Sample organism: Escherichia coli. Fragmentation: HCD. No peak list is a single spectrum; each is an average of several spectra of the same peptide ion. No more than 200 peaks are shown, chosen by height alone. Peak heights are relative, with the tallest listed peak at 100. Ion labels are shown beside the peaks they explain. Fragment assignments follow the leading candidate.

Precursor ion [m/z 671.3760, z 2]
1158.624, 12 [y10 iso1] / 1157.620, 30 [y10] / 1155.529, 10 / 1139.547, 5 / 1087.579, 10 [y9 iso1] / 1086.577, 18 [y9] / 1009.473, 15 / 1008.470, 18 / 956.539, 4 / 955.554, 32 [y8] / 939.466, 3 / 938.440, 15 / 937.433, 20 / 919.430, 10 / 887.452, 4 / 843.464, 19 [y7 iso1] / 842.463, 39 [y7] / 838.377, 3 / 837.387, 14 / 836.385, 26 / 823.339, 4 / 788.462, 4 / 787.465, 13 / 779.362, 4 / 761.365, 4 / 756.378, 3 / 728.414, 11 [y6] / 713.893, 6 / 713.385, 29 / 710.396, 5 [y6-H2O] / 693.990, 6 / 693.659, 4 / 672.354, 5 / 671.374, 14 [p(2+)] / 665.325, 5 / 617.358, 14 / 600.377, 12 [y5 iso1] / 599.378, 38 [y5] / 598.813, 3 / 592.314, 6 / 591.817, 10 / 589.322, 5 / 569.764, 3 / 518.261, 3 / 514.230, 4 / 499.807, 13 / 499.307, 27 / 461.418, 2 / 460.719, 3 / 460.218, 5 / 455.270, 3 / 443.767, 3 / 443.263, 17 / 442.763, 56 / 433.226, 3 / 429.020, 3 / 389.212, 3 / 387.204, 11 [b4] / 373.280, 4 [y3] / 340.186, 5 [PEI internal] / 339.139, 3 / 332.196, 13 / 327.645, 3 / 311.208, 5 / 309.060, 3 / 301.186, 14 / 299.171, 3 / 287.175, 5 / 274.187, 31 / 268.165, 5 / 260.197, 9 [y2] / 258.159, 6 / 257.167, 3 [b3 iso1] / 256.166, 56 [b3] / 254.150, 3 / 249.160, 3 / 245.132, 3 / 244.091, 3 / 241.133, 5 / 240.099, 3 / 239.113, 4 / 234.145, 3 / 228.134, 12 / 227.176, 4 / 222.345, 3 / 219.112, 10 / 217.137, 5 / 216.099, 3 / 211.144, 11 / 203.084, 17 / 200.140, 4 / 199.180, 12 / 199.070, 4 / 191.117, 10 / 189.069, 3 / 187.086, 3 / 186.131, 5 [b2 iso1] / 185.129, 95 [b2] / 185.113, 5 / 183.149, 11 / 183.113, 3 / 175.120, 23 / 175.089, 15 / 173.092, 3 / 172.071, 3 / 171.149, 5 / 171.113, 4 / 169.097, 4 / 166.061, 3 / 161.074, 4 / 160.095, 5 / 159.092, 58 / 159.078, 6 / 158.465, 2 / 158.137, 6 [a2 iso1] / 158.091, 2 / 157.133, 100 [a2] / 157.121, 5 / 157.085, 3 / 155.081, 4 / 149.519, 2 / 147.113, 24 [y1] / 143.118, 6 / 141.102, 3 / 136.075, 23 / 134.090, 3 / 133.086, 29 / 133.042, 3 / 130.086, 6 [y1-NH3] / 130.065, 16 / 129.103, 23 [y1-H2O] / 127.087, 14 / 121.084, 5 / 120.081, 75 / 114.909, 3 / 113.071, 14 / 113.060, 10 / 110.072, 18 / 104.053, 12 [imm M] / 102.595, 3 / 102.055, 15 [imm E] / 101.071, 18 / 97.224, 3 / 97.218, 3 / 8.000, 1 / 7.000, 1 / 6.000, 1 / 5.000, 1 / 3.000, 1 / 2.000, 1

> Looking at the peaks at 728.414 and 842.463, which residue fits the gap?
The gap equals 114.049 and corresponds to asparagine (N), which has a residue mass of 114.043.

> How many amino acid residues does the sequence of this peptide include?
The peptide is 12 residues long.

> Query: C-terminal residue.
Lysine, K.

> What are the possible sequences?
AIAMLNEPEIIK [99%]

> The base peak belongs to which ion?
m/z 157.133: a2, the first 2 residues (AI), charge 1+, minus CO.

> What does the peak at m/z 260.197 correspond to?
The peak at m/z 260.197 is the ion y2, which here means the last 2 residues (IK), charge 1+.

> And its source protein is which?
Lipopolysaccharide glucosyltransferase WaaO (waaO, P27128), residues 203 to 214.